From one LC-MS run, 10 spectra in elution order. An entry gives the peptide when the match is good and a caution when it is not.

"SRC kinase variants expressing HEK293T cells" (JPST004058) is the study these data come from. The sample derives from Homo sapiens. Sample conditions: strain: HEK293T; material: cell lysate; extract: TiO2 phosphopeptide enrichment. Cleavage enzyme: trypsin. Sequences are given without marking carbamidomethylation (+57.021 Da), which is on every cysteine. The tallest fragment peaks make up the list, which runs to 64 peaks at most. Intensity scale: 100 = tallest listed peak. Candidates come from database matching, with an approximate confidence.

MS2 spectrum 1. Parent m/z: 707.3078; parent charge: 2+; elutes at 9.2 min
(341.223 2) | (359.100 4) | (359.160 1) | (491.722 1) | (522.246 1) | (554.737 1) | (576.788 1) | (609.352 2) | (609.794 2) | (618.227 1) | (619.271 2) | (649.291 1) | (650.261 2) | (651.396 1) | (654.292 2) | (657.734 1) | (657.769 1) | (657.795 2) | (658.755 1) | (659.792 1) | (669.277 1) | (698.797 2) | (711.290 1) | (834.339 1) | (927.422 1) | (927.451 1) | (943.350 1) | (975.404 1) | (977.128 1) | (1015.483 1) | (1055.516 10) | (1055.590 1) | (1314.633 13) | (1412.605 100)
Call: RGGHQNNYKPY[Phospho], 90%
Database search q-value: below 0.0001
Neutral mass: 1412.601 Da
Peak identities: 359.10 (y2), 650.26 (y4), 927.42 (b8), 1055.52 (b9), 576.79 (b10++), 698.80 (prec-NH3++)

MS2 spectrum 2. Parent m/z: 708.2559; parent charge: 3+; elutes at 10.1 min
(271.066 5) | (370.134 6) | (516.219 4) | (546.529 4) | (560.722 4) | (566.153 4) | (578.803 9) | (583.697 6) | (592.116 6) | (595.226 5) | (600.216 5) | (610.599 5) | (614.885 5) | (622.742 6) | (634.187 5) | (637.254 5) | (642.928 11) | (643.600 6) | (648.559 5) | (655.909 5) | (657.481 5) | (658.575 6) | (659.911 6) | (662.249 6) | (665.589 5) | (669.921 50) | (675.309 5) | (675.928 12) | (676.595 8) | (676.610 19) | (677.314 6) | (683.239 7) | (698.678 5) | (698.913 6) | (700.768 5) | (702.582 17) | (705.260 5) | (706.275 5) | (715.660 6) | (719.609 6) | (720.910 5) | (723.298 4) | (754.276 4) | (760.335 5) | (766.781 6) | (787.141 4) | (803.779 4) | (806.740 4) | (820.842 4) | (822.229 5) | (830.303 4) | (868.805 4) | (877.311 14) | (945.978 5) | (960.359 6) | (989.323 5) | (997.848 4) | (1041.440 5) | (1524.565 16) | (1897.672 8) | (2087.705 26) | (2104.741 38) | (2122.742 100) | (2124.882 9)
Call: [Gln->pyro-Glu]-QNGSNDSDRY[Phospho]SDNEEDSK, 40% or [Gln->pyro-Glu]-QNGSNDSDRYS[Phospho]DNEEDSK, 10% or [Gln->pyro-Glu]-QNGSNDSDRYSDNEEDS[Phospho]K, 5%
Too few site-determining ions to place the modification firmly.
Neutral mass: 2121.746 Da
Peak identities, taking the likeliest candidate: 583.70 (y9++), 877.31 (y14++), 1897.67 (y16), 370.13 (b4), 868.81 (y14-NH3++), 997.85 (y17-NH3++), 702.58 (prec-NH3+++), 2122.74 (prec)

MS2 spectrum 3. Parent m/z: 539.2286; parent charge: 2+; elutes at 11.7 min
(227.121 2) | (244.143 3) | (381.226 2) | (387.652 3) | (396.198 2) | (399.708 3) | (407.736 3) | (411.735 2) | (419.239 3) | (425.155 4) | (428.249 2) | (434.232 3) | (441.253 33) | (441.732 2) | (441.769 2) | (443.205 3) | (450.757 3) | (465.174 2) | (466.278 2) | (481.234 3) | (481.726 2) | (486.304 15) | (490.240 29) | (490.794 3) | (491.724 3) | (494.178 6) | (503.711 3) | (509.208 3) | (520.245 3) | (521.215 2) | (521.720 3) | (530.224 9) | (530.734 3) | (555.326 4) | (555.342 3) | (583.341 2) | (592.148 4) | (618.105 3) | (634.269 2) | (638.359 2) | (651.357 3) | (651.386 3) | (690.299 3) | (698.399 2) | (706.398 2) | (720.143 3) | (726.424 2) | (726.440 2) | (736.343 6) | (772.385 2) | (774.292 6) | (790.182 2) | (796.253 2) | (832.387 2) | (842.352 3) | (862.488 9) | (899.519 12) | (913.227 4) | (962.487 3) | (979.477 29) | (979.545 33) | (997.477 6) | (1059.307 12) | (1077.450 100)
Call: SRT[Phospho]S[Phospho]PITR, 80% or S[Phospho]RTS[Phospho]PITR, 10%
Too few site-determining ions to place the modification firmly.
Neutral mass: 1076.443 Da
Peak identities, taking the likeliest candidate: 486.30 (y4), 244.14 (b2), 425.16 (b3), 592.15 (b4), 555.33 (y5-H3PO4), 736.34 (y6-H3PO4), 494.18 (b4-H3PO4), 490.24 (prec-H3PO4++), 530.22 (prec-H2O++), 1077.45 (prec)

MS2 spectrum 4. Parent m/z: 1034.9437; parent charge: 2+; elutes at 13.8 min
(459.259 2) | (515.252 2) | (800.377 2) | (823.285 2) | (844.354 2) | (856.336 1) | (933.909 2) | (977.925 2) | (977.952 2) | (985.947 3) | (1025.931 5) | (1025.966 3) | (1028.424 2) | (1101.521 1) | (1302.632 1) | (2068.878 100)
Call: DSPSKS[Phospho]SAEAQTPEDTPNK, 30% or DSPSKSS[Phospho]AEAQTPEDTPNK, 30% or DSPSKSSAEAQT[Phospho]PEDTPNK, 25%
Too few site-determining ions to place the modification firmly.
Neutral mass: 2067.873 Da
Peak identities, taking the likeliest candidate: 459.26 (y4), 800.38 (y7), 933.91 (y17++), 515.25 (b5), 856.34 (b16++), 823.29 (b8-NH3), 985.95 (prec-H3PO4++), 1025.93 (prec-H2O++), 2068.88 (prec)

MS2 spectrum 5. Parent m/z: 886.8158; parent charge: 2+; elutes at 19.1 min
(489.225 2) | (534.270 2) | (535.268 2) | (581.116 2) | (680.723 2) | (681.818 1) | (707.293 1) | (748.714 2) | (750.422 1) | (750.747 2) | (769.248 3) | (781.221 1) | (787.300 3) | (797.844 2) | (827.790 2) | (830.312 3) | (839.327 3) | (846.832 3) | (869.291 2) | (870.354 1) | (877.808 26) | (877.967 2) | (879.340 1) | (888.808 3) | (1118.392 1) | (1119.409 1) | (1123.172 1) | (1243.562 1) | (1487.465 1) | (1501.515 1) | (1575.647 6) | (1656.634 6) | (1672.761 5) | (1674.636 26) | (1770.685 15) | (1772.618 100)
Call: ERS[Phospho]DSGGSSS[Phospho]EPFDR, 35% or ERSDS[Phospho]GGSSS[Phospho]EPFDR, 25% or ERS[Phospho]DSGGSS[Phospho]SEPFDR, 5% or ERS[Phospho]DSGGS[Phospho]SSEPFDR, 5%
Too few site-determining ions to place the modification firmly.
Neutral mass: 1771.617 Da
Peak identities, taking the likeliest candidate: 534.27 (y4), 830.31 (y6), 1487.47 (y13), 769.25 (b7), 877.81 (prec-H2O++), 1772.62 (prec)

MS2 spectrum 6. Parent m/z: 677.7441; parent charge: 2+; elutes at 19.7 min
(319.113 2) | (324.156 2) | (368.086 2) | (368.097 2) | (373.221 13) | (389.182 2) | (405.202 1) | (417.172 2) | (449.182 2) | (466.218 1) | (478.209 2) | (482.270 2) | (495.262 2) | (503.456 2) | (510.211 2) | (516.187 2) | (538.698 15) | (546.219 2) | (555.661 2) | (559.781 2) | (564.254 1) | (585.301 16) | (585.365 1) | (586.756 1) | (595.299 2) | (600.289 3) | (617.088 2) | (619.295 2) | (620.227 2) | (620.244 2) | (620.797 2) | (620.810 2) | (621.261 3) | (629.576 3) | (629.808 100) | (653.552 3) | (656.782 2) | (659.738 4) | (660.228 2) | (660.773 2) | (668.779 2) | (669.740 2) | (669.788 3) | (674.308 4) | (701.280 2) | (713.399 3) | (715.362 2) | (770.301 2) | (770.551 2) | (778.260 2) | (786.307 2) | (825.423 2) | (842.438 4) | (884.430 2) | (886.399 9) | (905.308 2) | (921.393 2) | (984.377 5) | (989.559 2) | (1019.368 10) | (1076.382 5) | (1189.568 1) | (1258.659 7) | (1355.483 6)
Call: DYGPGSY[Phospho]GGMDR, 80% or DYGPGS[Phospho]YGGMDR, 5%
Too few site-determining ions to place the modification firmly.
Neutral mass: 1353.474 Da
Peak identities, taking the likeliest candidate: 478.21 (y4), 778.26 (y6), 1019.37 (y9), 1076.38 (y10), 538.70 (y10++), 620.23 (y11++)

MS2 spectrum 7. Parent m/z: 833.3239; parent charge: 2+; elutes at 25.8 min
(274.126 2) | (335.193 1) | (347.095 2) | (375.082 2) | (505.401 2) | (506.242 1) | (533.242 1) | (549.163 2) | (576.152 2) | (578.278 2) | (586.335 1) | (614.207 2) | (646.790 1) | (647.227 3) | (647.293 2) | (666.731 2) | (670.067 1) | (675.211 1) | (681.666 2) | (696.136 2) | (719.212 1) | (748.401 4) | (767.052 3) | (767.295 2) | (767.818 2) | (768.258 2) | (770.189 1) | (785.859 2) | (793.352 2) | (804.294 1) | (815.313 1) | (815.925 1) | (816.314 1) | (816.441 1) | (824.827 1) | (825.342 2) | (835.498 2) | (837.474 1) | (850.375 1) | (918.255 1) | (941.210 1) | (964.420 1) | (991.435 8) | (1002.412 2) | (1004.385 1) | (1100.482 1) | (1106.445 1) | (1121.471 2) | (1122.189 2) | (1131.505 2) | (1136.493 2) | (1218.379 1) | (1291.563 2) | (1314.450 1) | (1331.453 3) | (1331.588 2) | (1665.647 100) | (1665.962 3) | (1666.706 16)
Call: MY[Phospho]SNVY[Phospho]YHITSK, 90%
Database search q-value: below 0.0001
Neutral mass: 1664.633 Da
Peak identities: 335.19 (y3), 748.40 (y6), 991.44 (y7), 1291.56 (y10), 767.82 (y11++), 375.08 (b2), 576.15 (b4), 675.21 (b5), 918.26 (b6), 1218.38 (b8), 1331.45 (b9), 1314.45 (b9-NH3), 647.23 (a5), 824.83 (prec-NH3++), 1665.65 (prec)

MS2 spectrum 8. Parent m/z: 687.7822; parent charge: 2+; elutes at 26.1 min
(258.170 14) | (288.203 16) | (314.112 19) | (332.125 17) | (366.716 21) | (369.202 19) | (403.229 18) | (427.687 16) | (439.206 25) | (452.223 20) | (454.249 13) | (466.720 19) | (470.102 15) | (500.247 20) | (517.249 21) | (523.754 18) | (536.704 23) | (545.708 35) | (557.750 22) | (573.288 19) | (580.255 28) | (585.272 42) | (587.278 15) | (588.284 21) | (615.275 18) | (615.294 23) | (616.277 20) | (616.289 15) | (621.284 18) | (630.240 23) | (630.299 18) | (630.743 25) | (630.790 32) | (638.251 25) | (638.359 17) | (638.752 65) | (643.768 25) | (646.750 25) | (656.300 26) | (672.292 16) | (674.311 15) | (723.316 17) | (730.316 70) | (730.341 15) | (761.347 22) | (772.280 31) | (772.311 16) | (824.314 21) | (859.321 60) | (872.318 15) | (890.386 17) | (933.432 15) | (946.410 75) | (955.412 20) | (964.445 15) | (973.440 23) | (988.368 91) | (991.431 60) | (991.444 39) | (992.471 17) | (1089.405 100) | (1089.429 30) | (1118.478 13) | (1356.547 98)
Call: VWTESSS[Phospho]DDLR, 90% or VWTESS[Phospho]SDDLR, 10%
Too few site-determining ions to place the modification firmly.
Neutral mass: 1373.550 Da
Peak identities, taking the likeliest candidate: 288.20 (y2), 403.23 (y3), 772.28 (y6), 859.32 (y7), 988.37 (y8), 1089.41 (y9), 638.25 (y10++), 500.25 (y4-H2O), 587.28 (y5-H3PO4), 674.31 (y6-H3PO4), 761.35 (y7-H3PO4), 890.39 (y8-H3PO4), 991.43 (y9-H3PO4), 536.70 (y9-NH3++), 585.27 (b5-H2O), 672.29 (b6-H2O)

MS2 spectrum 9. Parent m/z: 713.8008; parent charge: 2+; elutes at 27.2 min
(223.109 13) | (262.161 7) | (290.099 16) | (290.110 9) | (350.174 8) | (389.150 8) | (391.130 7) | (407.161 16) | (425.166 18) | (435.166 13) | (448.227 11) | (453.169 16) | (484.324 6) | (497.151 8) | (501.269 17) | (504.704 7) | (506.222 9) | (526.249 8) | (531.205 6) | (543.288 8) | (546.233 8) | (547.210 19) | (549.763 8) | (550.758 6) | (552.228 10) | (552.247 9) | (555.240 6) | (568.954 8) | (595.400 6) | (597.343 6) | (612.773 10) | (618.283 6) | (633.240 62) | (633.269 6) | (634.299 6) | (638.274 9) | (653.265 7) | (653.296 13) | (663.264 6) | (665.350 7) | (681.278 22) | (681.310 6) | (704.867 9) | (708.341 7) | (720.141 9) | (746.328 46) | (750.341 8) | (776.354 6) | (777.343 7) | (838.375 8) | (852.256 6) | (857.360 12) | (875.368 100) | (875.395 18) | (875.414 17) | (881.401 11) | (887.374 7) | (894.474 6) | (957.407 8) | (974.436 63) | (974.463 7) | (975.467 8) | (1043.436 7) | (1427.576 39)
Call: SDSYVELSQY[Phospho]R, 99%
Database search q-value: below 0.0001
Neutral mass: 1425.587 Da
Peak identities: 633.24 (y4), 746.33 (y5), 875.37 (y6), 974.44 (y7), 612.77 (y9++), 290.10 (b3), 453.17 (b4), 552.23 (b5), 681.28 (b6), 881.40 (b8), 857.36 (y6-H2O), 957.41 (y7-NH3), 663.26 (b6-H2O), 776.35 (b7-H2O), 425.17 (a4), 350.17 (SYV internal)

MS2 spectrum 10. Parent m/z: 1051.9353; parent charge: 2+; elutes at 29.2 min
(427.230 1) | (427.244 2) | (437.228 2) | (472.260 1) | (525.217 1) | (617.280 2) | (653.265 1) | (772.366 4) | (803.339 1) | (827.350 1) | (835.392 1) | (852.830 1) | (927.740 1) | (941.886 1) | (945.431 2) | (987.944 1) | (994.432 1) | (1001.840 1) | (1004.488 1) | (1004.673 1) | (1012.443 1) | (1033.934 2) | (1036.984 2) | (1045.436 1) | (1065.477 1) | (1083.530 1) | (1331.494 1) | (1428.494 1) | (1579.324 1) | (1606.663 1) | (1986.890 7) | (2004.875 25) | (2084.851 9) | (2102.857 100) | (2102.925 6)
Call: NATLAWDSS[Phospho]HSSIQNS[Phospho]PK, 30% or NATLAWDS[Phospho]SHSSIQNS[Phospho]PK, 20% or NATLAWDSSHSS[Phospho]IQNS[Phospho]PK, 20% or NATLAWDSSHS[Phospho]SIQNS[Phospho]PK, 20%
Too few site-determining ions to place the modification firmly.
Neutral mass: 2101.856 Da
Peak identities, taking the likeliest candidate: 525.22 (y4), 653.27 (y5), 1331.49 (y11), 772.37 (b7), 427.23 (y4-H3PO4), 1428.49 (y12-H2O), 803.34 (y14-H3PO4++), 1065.48 (b10-H3PO4), 2102.86 (prec)